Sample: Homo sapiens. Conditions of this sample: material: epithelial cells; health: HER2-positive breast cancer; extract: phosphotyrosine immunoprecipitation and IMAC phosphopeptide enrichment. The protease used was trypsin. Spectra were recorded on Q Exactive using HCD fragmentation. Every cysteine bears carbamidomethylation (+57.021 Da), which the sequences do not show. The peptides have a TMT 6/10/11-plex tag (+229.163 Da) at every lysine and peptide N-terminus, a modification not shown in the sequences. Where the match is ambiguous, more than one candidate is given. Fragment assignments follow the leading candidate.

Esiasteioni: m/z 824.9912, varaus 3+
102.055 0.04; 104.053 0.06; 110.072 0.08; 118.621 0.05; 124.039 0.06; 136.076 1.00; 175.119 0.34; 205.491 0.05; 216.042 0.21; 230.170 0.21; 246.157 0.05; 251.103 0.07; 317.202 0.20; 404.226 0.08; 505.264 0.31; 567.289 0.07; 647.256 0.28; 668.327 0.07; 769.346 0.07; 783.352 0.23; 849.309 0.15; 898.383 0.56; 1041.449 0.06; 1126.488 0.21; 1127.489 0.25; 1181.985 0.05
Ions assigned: 175.119 y1, 246.157 y2, 404.226 y4, 647.256 y5, 849.309 y7, 317.202 b1, 505.264 b3, 668.327 b4, 783.352 b5, 898.383 b6, 1126.488 b8, 104.053 immonium M, 136.076 immonium Y, 216.042 immonium Y(ph), 230.170 intact tag, 1127.489 b8 isotope
Peptide call: SMGYDDLDYGM[+15.9949]MSDY[+79.9663]GTAR (40%); alternatively SMGYDDLDYGMM[+15.9949]SDY[+79.9663]GTAR (35%); alternatively SMGYDDLDY[+79.9663]GM[+15.9949]MSDYGTAR (20%)
Protein match: Catenin delta-1 (CTNND1, O60716)